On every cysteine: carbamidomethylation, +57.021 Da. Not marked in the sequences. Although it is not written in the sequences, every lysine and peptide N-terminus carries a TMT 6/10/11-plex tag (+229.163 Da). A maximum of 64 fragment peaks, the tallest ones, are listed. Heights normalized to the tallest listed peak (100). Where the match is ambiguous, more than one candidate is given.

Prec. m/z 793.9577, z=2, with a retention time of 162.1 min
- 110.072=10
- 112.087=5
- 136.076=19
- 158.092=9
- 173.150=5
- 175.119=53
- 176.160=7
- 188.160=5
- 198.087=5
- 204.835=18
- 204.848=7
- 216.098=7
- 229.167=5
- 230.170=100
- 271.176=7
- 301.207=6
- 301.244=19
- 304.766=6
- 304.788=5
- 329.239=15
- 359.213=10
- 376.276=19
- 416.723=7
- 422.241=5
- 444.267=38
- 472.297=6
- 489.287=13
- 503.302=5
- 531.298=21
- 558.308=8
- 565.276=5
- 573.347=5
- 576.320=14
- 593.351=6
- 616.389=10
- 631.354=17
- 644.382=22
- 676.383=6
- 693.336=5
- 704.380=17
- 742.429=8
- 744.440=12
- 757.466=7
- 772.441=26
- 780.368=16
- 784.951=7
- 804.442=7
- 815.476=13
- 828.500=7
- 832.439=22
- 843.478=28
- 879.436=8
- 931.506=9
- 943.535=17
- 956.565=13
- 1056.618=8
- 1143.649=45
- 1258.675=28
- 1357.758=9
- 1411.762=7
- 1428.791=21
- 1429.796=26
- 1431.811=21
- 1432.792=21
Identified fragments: imm. R-NH3 112.087, y1-NH3 158.092, y1 175.119, tag ion 230.170, y2-NH3 271.176, y7++ 422.241, y4 573.347, b4 631.354, y5 644.382, b5 744.440, y6 772.441, precursor-H2O++ 784.951, b6 815.476, y7 843.478, b7 943.535, y8 956.565
Ranking:
* GLCAIAQAERLR (prob. 75%)
Observed mass: 1585.901 Da

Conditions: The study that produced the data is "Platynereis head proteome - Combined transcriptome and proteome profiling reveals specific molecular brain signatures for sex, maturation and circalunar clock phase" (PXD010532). Organism of origin: Platynereis dumerilii. Experimental condition: material: head; time: immature; mixed in run: new moon and free-running full moon, immature heads. Digestion was done with trypsin. The instrument was Q Exactive, and the fragmentation method was HCD.